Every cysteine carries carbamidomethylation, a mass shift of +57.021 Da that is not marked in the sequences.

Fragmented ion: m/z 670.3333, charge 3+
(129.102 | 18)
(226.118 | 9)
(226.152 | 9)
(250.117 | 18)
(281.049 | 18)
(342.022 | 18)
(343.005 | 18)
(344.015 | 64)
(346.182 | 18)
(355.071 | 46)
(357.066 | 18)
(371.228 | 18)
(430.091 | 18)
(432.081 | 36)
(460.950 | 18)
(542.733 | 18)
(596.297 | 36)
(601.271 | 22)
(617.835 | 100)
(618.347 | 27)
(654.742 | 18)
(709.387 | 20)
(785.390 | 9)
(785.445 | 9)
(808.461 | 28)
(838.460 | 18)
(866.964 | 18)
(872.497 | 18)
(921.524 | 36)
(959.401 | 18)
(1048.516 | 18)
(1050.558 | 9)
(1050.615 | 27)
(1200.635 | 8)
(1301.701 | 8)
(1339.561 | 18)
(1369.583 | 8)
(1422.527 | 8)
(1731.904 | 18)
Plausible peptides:
* KNDDDENKELVLTSNFK (confidence 90%)
Modified residues: none
Share of listed intensity explained: 22%
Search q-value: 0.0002
Observed mass: 2007.978 Da
Assignments:
129.10,y1-H2O
226.12,b2-NH3
596.30,y5
601.27,b10^2
709.39,y6
808.46,y7
921.52,y8
959.40,b8

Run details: Recorded for this sample: organism: Schwanniomyces etchellsii; strain: CECT 11406; material: yeast cells. The digest was prepared with trypsin. The peptides were measured on TripleTOF 6600+.